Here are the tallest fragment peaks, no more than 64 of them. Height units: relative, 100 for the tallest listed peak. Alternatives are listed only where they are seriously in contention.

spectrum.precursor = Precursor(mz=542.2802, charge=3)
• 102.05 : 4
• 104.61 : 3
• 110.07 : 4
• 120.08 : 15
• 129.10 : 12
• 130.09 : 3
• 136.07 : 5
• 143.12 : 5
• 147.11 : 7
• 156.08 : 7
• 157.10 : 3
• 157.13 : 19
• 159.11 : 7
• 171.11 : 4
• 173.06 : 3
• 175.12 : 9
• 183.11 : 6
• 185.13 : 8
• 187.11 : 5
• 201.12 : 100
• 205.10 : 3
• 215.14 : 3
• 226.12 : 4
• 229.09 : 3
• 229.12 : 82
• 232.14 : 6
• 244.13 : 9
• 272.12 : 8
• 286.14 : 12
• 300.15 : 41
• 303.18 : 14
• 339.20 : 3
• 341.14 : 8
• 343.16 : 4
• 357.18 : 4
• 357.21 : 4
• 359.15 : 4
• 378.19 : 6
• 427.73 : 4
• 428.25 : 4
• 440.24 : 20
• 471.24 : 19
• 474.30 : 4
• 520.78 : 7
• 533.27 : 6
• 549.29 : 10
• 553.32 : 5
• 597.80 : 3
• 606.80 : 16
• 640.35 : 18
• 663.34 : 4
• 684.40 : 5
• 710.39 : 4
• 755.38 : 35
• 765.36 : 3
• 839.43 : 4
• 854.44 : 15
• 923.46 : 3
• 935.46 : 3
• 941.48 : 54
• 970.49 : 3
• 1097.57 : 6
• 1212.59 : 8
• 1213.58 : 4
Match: DLAIDGVSVDSIHAGR
Estimated confidence: 0.99
Modifications: none | Elemental formula: C68H113N21O25 | Calculated monoisotopic mass: 1623.8216 Da | Precursor mass error: -1.8 ppm | Bond coverage: 14 of 15 | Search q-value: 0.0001 | Order taken from the database: D1-L2
Interpreted peaks: a(2)+ (201.12), b(2)+ (229.12), y(9)+ (941.48), b(3)+ (300.15), y(7)+ (755.38), y(4)+ (440.24), y(9)++ (471.24), int LA-CO (157.13), y(6)+ (640.35), y(12)++ (606.80), y(8)+ (854.44), y(3)+ (303.18), int IDG (286.14), int GV-CO (129.10), y(11)++ (549.29), y(1)+ (175.12), int GVS (244.13), int LA (185.13), y(12)+ (1212.59), int DGV (272.12), int VS-CO (159.11), y(10)++ (520.78), y(11)+ (1097.57), y(2)+ (232.14), y(7)++ (378.19), int VS (187.11), y(5)+ (553.32), y(8)++ (427.73), int DGVS (359.15), int GVS-H2O (226.12), int AIDG (357.18), y(13)++ (663.34), H immonium (110.07), int DG (173.06), y(12)-H2O++ (597.80), y(9)-H2O+ (923.46), int GV (157.10)

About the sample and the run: The biological source of the sample is Marchantia polymorpha. Recorded for this sample: run type: fraction series; material: thallus with rhizoids; pooled conditions: Tak-1, Tak-2, Mpfer-1, Mpmri-1; extract: strong cation exchange fractionation; fraction: SCX fraction 6. Protease for the digest: trypsin. Setup: Q Exactive Plus, HCD.